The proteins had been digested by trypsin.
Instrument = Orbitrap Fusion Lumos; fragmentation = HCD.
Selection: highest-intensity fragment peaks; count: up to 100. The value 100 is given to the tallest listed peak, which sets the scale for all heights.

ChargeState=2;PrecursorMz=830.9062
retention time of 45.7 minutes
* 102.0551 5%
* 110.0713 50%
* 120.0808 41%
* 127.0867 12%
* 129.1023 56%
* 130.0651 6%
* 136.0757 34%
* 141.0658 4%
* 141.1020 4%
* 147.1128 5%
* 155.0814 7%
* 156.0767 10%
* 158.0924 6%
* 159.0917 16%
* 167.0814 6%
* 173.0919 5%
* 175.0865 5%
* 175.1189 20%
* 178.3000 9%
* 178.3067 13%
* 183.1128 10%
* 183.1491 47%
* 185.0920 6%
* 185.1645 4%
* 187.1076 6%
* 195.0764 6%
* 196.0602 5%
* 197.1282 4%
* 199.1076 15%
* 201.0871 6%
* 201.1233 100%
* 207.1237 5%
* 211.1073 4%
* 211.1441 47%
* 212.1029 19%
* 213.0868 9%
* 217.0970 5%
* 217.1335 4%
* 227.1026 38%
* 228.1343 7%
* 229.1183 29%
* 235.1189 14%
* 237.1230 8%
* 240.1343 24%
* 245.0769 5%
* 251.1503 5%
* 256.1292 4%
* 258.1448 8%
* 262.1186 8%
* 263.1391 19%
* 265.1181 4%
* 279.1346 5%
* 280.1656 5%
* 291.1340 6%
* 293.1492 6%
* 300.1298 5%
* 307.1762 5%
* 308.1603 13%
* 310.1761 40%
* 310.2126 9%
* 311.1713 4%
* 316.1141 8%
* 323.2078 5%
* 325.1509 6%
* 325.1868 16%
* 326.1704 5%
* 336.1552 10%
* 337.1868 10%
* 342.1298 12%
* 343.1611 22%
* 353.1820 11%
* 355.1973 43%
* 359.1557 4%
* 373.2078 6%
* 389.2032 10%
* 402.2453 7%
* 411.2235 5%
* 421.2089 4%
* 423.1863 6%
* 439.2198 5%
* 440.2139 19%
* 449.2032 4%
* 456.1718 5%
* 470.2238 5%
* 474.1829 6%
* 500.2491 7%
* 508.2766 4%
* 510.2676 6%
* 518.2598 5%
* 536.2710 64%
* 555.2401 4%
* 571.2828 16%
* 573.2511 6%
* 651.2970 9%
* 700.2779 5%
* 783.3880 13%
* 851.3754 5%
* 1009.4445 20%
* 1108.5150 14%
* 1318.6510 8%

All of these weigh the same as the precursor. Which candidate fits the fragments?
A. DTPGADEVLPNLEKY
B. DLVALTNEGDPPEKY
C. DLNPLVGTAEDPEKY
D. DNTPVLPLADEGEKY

C: DLNPLVGTAEDPEKY.

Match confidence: secure, 99%
Labelled peaks:
102.06	immonium E
136.08	immonium Y
201.12	a2
211.11	b2-H2O
229.12	b2
240.13	VGT-H2O internal
258.14	VGT internal
293.15	y2-NH3
310.18	y2
310.21	PLV internal
316.11	AED internal
325.15	b3-H2O
325.19	LNP internal
337.19	PEK-H2O internal
342.13	EDP internal
343.16	b3
355.20	PEK internal
359.16	GTAE internal
421.21	y3-H2O
423.19	b4-NH3
439.22	y3
440.21	b4
470.22	DPEK internal
518.26	y4-H2O
536.27	y4
651.30	y5
851.38	y7
1009.44	y9
1108.52	y10
1318.65	y12